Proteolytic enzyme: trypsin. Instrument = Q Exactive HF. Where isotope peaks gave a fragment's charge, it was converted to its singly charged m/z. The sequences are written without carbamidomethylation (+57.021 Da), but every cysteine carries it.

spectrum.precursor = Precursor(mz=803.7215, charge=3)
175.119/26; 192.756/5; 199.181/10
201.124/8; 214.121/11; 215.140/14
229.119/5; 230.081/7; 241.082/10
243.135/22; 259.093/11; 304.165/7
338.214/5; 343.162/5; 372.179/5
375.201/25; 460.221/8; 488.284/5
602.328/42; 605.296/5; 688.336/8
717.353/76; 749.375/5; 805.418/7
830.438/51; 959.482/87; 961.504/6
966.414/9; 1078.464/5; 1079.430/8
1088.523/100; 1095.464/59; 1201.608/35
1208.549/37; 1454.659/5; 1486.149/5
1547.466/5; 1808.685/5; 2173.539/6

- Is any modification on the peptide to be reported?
  Yes, modified as follows: oxidation on M4.

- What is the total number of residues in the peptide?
  Residue count: 20.

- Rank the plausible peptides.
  {"VNVM[Oxidation]DLDYELLEELDNIAER": "99%"}

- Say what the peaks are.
  175.119 = y1, 201.124 = int DL-CO, 214.121 = b2, 215.140 = int EL-CO, 229.119 = int DL, 241.082 = int EE-H2O, 243.135 = int EL, 259.093 = int EE, 304.165 = y2, 343.162 = int LDN, 372.179 = int LEE, 375.201 = y3, 460.221 = b4, 488.284 = y4, 602.328 = y5, 688.336 = b6, 717.353 = y6, 830.438 = y7, 959.482 = y8, 1088.523 = y9, 1095.464 = b9, 1201.608 = y10, 1208.549 = b10

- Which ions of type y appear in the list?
  y1, y2, y3, y4, y5, y6, y7, y8, y9 and y10.

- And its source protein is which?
  Uncharacterized protein col6a3 isoform X1 (col6a3, A0AC58GGD6), residues 12580 to 12599.

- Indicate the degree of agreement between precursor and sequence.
  The error is +0.4 ppm, given a calculated m/z of 803.7212.